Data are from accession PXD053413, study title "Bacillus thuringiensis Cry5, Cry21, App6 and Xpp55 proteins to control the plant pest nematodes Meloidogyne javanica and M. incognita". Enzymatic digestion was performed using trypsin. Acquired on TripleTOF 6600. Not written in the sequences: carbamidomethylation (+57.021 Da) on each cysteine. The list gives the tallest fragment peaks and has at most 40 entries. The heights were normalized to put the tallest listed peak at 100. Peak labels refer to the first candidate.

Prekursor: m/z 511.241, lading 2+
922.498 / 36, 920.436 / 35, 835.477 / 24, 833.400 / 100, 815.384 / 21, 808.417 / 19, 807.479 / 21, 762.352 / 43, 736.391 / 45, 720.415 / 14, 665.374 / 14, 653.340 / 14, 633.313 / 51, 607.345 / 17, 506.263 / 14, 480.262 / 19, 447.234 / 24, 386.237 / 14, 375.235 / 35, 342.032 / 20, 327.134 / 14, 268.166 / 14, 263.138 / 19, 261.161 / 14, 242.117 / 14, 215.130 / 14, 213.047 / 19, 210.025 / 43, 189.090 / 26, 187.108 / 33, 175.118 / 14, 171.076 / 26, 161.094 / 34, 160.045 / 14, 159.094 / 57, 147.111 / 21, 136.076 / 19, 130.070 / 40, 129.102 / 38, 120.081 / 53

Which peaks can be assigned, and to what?
y1 147.11 | y2 261.16 | y3 447.23 | y4 633.31 | y5 762.35 | y6 833.40 | y7 920.44 | b2 189.09 | y1-H2O 129.10 | y6-H2O 815.38 | b2-H2O 171.08 | b3-H2O 242.12 | a2 161.09 | imm W 159.09

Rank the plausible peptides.
1. TSAEWWNK, probability 99%